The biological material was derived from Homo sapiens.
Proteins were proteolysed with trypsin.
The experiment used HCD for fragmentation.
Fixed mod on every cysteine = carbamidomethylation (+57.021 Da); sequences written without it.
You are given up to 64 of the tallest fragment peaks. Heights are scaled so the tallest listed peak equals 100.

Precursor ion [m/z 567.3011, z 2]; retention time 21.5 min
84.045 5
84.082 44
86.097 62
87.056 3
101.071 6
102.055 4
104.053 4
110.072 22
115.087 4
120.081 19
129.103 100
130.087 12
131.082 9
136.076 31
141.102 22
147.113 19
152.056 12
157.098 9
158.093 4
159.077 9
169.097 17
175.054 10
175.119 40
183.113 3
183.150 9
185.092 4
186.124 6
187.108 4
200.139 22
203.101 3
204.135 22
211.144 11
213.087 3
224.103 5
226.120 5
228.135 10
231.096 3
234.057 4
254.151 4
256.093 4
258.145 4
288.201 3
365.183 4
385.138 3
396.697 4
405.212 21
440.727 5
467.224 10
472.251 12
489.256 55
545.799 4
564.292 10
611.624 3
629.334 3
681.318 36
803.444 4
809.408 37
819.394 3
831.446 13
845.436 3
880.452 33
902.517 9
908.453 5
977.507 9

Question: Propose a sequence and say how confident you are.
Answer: (+43.01)-LPAKDVYER (prob. 0.99)

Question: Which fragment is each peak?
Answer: 129.10 -> a1 | 86.10 -> imm L/I | 489.26 -> y8^2 | 84.08 -> imm K-17 | 175.12 -> y1 | 809.41 -> y6 | 681.32 -> y5 | 880.45 -> y7 | 136.08 -> imm Y | 141.10 -> int. PA-28 | 200.14 -> int. AK | 405.21 -> y6^2 | 169.10 -> int. PA | 467.22 -> y3 | 977.51 -> y8 | 157.10 -> b1 | 440.73 -> y7^2 | 84.05 -> imm E-18 | 158.09 -> y1-17 | 254.15 -> b2 | 396.70 -> y6-17^2 | 102.06 -> imm E